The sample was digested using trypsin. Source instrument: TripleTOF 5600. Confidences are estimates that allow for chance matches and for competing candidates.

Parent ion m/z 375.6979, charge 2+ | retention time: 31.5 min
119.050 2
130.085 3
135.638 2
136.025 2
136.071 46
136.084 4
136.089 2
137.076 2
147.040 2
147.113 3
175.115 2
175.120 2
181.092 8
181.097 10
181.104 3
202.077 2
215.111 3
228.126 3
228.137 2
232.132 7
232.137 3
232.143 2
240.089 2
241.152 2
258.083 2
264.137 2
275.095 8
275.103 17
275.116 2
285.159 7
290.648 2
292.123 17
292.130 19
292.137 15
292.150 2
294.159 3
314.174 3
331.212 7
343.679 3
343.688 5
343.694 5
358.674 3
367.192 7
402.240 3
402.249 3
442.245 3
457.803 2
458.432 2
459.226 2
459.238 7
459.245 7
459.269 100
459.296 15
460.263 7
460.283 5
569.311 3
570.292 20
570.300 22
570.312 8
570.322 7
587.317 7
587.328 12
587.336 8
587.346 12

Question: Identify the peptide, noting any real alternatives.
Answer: YQGAVGR, probability 99%

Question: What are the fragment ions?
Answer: {"y1": 175.120, "y2-NH3": 215.111, "int(GAV)": 228.137, "y2": 232.143, "a2": 264.137, "b2-NH3": 275.103, "int(GAVG)": 285.159, "b2": 292.130, "y3": 331.212, "parent-NH3^2": 367.192, "y4": 402.249, "y5-NH3": 442.245, "y5": 459.269, "y6-NH3": 570.300, "y6": 587.328}

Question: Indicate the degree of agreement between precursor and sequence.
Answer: Error -1.1 ppm vs. calculated m/z 375.6983.

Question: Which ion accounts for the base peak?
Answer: Identity of m/z 459.269: y5 - the last 5 residues (GAVGR), charge 1+.